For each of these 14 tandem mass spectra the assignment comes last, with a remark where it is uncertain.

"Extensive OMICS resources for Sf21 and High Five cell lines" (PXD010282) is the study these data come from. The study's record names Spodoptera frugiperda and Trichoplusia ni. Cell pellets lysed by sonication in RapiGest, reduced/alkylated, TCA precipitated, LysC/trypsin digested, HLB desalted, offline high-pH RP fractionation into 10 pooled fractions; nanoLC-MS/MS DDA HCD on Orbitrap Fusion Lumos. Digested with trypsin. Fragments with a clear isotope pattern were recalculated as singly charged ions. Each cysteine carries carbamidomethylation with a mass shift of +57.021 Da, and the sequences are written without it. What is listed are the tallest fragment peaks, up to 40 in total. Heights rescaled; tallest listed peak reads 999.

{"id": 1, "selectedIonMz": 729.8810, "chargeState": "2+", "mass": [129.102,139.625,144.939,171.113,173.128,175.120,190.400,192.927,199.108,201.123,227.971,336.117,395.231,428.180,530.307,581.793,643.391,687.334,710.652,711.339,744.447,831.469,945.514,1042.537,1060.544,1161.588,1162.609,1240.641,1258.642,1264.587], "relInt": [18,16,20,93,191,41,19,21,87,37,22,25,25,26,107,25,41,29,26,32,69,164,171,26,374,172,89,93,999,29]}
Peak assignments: y1 +R (175.12), y5 (530.31), y6 +I (643.39), y7 +T (744.45), y8 +S (831.47), y9 +N (945.51), y10 +N(+0.98) (1060.54), y11 +T (1161.59), y12 +P (1258.64), b2 +TV (201.12), y10-H2O (1042.54), y12-H2O (1240.64), a2 (173.13), int. IG (171.11), int. PT (199.11), int. PTN(+0.98)N (428.18)
Possible peptides: {"TVPTN(+0.98)NSTIGQVAR": "firm, 98%"}

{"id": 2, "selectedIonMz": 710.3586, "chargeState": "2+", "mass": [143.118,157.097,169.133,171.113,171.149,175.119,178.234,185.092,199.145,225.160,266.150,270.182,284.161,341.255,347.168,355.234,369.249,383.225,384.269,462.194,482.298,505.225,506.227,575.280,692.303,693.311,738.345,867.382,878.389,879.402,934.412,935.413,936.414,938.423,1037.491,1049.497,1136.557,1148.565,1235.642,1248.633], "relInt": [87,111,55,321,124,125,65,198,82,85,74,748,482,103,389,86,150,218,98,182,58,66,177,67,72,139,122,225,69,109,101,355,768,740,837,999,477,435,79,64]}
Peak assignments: y1 +R (175.12), y3 +GD (347.17), y4 +N(+0.98) (462.19), y5 +L (575.28), y6 +Y (738.35), y7 +E (867.38), y8 +A (938.42), y9 +V (1037.49), y10 +V (1136.56), y11 +V (1235.64), b2 +SP (185.09), b3 +V (284.16), b4 +V (383.23), b5 +V (482.30), b3-H2O (266.15), a2 (157.10), a4 (355.23), int. VA-CO (143.12), int. VA (171.11), int. VV-CO (171.15), int. VV (199.15), int. VVA (270.18), int. VVVA (369.25)
Possible peptides: {"SPVVVAEYLN(+0.98)GDR": "firm, 99%"}
Source protein: Large ribosomal subunit protein mL43 (LOC113492302, A0A7E5VB92) | Species: Trichoplusia ni

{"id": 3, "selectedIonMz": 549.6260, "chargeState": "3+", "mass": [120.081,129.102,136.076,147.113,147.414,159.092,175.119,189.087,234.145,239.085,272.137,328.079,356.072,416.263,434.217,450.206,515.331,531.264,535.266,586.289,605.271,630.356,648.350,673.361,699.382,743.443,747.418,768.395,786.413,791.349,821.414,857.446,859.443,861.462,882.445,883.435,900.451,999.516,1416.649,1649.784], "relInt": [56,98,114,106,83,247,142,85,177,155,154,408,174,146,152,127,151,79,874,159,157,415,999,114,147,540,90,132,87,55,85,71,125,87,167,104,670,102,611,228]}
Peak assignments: y1 +R (175.12), y3 +QM (434.22), y4 +T (535.27), y5 +L (648.35), y6 +V (747.42), y7 +N (861.46), b4 (586.29), b5 +L (699.38), b6 +S (786.41), b7 +N (900.45), b8 +V (999.52), b6-H2O (768.40), b7-H2O (882.45), b7-NH3 (883.44)
Possible peptides: {"(+43.01)-KREELSNVLTQMR": "tentative, 40%"}

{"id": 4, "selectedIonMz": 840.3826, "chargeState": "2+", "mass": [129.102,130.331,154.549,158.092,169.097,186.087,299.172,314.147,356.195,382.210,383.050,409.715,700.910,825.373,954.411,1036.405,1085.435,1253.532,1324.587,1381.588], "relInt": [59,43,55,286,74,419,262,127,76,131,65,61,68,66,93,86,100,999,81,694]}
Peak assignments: y7 (825.37), y8 +E (954.41), y9 +M (1085.44), y11 +PA (1253.53), y12 +A (1324.59), y13 +G (1381.59), b2 +NA (186.09), b3 +I (299.17), b4 +G (356.20), y1-H2O (129.10), a2 (158.09), int. AP (169.10)
Possible peptides: {"NAIGAPAMEYEDAEAK": "good, 90%"}
Source protein: Polypeptide N-acetylgalactosaminyltransferase (LOC113498917, A0A7E5W2X7) | Species: Trichoplusia ni

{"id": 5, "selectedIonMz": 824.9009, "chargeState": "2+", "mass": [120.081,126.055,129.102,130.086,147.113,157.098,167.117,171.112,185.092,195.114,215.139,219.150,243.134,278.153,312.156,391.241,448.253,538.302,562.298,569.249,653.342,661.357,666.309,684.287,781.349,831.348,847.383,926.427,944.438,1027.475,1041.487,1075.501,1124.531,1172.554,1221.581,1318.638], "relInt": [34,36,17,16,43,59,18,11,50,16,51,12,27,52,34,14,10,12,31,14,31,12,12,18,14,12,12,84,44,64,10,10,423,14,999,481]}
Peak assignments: y1 +K (147.11), y2 +M (278.15), y3 +L (391.24), y4 +F (538.30), y8 (926.43), y9 +T (1027.48), y10 +P (1124.53), y11 +P (1221.58), y12 +P (1318.64), b2 +EL (243.13), y1-H2O (129.10), y1-NH3 (130.09), b3-H2O (312.16), a2 (215.14), int. SP-CO (157.10), int. PP-CO (167.12), int. SP (185.09), int. PP (195.11), immonium F (120.08)
Possible peptides: {"ELSPPPTTGDDFLMK isolated at M+1": "firm, 99%"}
Source protein: RNA-binding protein 5-like (LOC113499212, A0A7E5W5A0) | Species: Trichoplusia ni

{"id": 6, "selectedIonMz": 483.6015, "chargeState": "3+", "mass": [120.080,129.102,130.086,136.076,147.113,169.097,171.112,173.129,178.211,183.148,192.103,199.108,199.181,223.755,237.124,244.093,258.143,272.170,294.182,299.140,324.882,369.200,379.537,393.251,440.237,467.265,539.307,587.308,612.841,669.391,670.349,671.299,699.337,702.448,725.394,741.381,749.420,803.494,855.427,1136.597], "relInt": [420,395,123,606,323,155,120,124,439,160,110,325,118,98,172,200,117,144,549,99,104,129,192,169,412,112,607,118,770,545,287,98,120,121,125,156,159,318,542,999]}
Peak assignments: y3 +HGR (369.20), y4 +A (440.24), y5 +V (539.31), y6 +M (670.35), y7 +A (741.38), y8 +N (855.43), y11 +PAL (1136.60), y11 3+ (379.54), b2 +TP (199.11), b3-H2O (294.18), a2 (171.11), int. PALNA (467.27)
Possible peptides: {"TPLPALNAMVAHGR isolated at M+1": "firm, 99%"}
Source protein: Transient receptor potential cation channel subfamily A member 1 isoform X1 (LOC113508425, A0A7E5X4C3) | Species: Trichoplusia ni

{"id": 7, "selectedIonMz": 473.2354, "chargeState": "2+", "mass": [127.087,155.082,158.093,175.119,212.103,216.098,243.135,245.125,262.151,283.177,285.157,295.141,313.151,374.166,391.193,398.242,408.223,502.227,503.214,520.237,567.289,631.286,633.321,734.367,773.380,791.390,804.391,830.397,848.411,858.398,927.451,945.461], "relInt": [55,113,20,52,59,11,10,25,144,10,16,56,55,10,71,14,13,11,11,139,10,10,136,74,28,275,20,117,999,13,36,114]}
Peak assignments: y1 +R (175.12), y2 +S (262.15), y3 +E (391.19), y4 +E (520.24), y5 +I (633.32), y6 +T (734.37), y7 +G (791.39), y8 +G (848.41), b2 +PG (155.08), b3 +G (212.10), b4 +T (313.15), y1-NH3 (158.09), y2-NH3 (245.13), y3-NH3 (374.17), y4-H2O (502.23), y4-NH3 (503.21), y7-H2O (773.38), y8-H2O (830.40), b4-H2O (295.14), b5-H2O (408.22), a2 (127.09), a4 (285.16), precursor (945.46), int. GGT (216.10), int. IE (243.14)
Possible peptides: {"PGGTIEESR": "firm, 99%"}
Source protein: T-complex protein 1 subunit gamma (LOC113503333, A0A7E5WJN2) | Species: Trichoplusia ni

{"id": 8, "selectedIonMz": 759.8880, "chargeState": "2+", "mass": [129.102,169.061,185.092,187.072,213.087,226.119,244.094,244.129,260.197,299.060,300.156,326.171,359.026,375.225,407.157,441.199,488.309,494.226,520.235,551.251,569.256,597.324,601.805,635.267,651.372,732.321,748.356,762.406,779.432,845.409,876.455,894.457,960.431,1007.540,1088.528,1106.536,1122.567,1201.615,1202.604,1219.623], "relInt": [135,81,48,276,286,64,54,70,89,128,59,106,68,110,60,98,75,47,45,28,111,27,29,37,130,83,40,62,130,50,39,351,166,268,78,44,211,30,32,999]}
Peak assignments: y2 +KL (260.20), y3 +D (375.23), y4 +L (488.31), y5 +Y (651.37), y6 +Q (779.43), y7 +N(+0.98) (894.46), y8 +L (1007.54), y9 +D (1122.57), y10 +P (1219.62), b2 +EG (187.07), b3 +L (300.16), y6-NH3 (762.41), y7-H2O (876.46), y10-H2O (1201.62), y10-NH3 (1202.60), y10-NH3 2+ (601.81), b2-H2O (169.06), b5-H2O (494.23), int. PD-CO (185.09), int. PD (213.09), int. N(+0.98)Q (244.09), int. DK (244.13), int. LPD (326.17), int. N(+0.98)QY (407.16), int. PDLN(+0.98) (441.20), int. PDLN(+0.98)Q (569.26), int. PDLN(+0.98)QY (732.32)
Possible peptides: {"EGLPDLN(+0.98)QYLDKL": "firm, 99%"}

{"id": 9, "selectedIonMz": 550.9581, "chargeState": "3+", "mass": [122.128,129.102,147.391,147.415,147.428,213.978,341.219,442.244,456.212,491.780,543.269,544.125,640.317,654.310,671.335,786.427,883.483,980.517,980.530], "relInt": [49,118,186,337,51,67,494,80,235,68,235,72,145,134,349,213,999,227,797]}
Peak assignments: y3 +PPK (341.22), y8 (786.43), y9 +P (883.48), y9 2+ (442.24), y10 +P (980.53), b6 (671.34), y1-H2O (129.10), b6-NH3 (654.31), int. PTEQ (456.21), int. PGGPPH (543.27)
Possible peptides: {"KSPTEQPPGGPPHPPK": "good, 90%"}
Source protein: ATP-dependent Clp protease ATP-binding subunit clpX-like, mitochondrial isoform X2 (LOC113493766, A0A7E5VGY0) | Species: Trichoplusia ni

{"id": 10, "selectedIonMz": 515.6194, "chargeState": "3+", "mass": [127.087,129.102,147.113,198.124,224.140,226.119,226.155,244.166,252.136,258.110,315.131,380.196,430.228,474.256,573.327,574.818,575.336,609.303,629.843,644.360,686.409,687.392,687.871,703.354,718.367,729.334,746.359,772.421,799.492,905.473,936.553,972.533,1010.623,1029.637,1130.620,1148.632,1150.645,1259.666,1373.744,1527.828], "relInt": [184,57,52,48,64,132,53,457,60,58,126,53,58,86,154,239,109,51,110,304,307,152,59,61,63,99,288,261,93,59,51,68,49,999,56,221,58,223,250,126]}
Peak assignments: y1 +K (147.11), y2 +P (244.17), y4 +TE (474.26), y5 +V (573.33), y6 +L (686.41), y7 +I (799.49), y8 +H (936.55), y10 +PD (1148.63), y10 2+ (574.82), y12 +PQ (1373.74), b5 (609.30), b6 +H (746.36), b7 2+ +I (430.23), b8 +L (972.53), y1-H2O (129.10), y2-H2O (226.16), y10-H2O (1130.62), y11-NH3 (1259.67), y11-H2O 2+ (629.84), b2-NH3 (252.14), b3-NH3 (380.20), b6-NH3 (729.33), a6 (718.37), int. PQ-CO (198.12), int. PQ (226.12)
Possible peptides: {"(+43.01)-KPQPDHILVTEPK": "good, 90%"}

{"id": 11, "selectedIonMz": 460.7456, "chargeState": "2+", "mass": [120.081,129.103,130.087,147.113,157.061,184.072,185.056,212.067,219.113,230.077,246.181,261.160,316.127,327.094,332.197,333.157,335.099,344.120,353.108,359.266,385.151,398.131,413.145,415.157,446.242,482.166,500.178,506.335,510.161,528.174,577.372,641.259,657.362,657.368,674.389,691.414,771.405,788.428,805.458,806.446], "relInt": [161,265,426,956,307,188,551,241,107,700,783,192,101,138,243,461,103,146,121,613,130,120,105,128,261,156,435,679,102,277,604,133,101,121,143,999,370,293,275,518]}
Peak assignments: y1 +K (147.11), y2 +V (246.18), y3 +L (359.27), y4 +F (506.34), y5 +A (577.37), y6 +N (691.41), y7 +N (805.46), b2 +N(+0.98)N (230.08), b3 +N (344.12), b4 +A (415.16), y1-H2O (129.10), y1-NH3 (130.09), y6-NH3 (674.39), y7-NH3 (788.43), b2-H2O (212.07), b3-NH3 (327.09), b4-NH3 (398.13), a3 (316.13), int. AF (219.11), int. FL (261.16), int. AFL (332.20), int. NAF (333.16), int. NAFL (446.24), immonium F (120.08)
Possible peptides: {"N(+0.98)NNAFLVK": "good, 85%", "NN(+0.98)NAFLVK": "speculative, 15%"}
The fragments leave the site open.

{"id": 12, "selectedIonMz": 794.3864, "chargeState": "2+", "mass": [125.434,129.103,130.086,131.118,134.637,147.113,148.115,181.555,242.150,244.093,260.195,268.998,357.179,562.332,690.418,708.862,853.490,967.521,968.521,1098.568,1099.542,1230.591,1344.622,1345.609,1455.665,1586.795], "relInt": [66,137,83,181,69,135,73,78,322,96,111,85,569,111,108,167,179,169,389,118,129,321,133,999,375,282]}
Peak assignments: y1 +K (147.11), y2 +I (260.20), y8 (967.52), y9 +M (1098.57), y11 +DM (1344.62), b2 +IQ (242.15), b3 +D (357.18), y1-H2O (129.10), y1-NH3 (130.09), y12-NH3 (1455.67), y8 isotope (968.52)
Possible peptides: {"IQDMMDYKAETIK isolated at M+2": "firm, 99%"}

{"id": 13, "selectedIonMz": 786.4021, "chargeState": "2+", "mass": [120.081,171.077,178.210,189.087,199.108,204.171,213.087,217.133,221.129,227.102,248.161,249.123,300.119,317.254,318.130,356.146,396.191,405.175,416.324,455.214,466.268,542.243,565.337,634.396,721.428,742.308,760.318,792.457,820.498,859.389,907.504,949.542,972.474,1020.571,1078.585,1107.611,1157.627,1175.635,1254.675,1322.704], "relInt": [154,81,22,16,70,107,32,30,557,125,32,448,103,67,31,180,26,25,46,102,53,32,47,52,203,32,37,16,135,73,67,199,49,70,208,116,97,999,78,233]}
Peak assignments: y2 +TK (248.16), y4 +AF (466.27), y5 +V (565.34), y7 +NL (792.46), y8 +D (907.50), y9 +I (1020.57), y10 +S (1107.61), y11 +F (1254.68), b2 +ST (189.09), b3 +E (318.13), b2-H2O (171.08), b3-H2O (300.12), immonium F (120.08)
Possible peptides: {"STEFSIDNLVAFTK": "firm, 99%"}
Source protein: Protein disulfide-isomerase (LOC113501793, A0A7E5WEJ6) | Species: Trichoplusia ni

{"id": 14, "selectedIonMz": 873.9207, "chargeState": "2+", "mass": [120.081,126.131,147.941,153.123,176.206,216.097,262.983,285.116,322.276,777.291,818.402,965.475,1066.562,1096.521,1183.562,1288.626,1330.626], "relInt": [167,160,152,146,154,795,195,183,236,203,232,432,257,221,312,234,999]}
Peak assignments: y7 (818.40), y8 +F (965.48), y9 +M (1096.52), y10 +S (1183.56), y11 +F (1330.63), b2 +NT (216.10), b3-H2O (285.12), immonium F (120.08)
Possible peptides: {"NTSIFSMFSNNNLTR isolated at M+1": "good, 90%"}